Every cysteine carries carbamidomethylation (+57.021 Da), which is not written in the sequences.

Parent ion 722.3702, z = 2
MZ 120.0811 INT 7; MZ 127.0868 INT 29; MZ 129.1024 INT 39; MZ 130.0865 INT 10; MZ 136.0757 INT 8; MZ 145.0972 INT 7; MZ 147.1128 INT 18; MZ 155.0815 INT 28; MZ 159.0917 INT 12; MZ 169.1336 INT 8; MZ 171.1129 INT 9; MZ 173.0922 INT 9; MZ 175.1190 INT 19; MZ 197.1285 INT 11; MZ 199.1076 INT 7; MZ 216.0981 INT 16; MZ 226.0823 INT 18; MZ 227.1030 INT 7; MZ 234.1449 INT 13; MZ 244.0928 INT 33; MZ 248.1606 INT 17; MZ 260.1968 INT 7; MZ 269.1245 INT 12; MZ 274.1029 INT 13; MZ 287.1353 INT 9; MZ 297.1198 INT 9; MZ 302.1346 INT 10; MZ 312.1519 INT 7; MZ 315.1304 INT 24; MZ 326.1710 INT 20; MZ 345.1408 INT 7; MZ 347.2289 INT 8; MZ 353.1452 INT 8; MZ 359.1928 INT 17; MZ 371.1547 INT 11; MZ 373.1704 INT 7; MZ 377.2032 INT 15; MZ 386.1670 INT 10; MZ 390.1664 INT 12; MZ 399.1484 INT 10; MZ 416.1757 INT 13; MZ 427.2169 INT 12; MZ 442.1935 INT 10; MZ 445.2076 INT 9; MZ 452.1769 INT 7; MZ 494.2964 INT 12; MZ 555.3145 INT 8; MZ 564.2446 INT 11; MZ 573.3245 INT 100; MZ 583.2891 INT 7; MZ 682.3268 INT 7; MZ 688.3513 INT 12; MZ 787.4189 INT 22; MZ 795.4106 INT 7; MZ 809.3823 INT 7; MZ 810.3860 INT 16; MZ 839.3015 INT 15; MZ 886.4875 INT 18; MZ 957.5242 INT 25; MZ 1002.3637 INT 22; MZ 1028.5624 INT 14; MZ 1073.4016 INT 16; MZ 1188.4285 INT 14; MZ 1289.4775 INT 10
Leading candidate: ATNEAAVVDPVETK 99%
Mods: none
Mass error: +0.4 ppm
Explained intensity: 52%
Bond coverage: 11 of 13
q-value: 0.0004
Protein match: hydroxyacylglutathione hydrolase (SFRICE_003789, A0A2H1VKF1)
Protein positions: 64-77
Assigned peaks: 129.1024: y1-H2O | 130.0865: y1-NH3 | 145.0972: a2 | 147.1128: y1 | 155.0815: b2-H2O | 173.0922: b2 | 248.1606: y2 | 269.1245: b3-H2O | 287.1353: b3 | 297.1198: int. NEA-H2O | 315.1304: int. NEA | 326.1710: int. PVE | 345.1408: int. TNE | 359.1928: y3-H2O | 377.2032: y3 | 386.1670: int. NEAA | 399.1484: b4-NH3 | 416.1757: b4 | 427.2169: int. PVET | 555.3145: y5-H2O | 573.3245: y5 | 688.3513: y6 | 787.4189: y7 | 886.4875: y8 | 957.5242: y9 | 1028.5624: y10

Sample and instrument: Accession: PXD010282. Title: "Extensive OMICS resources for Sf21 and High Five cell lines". Species in the dataset: Spodoptera frugiperda and Trichoplusia ni. Experimental condition: strain: Sf21; material: cells; extract: tryptic peptides, high pH reversed-phase prefractionated; method: MaxQuant Andromeda peak list, HCD FTMS. The sample was digested using trypsin. Note that fragments of known charge are reported as if singly charged.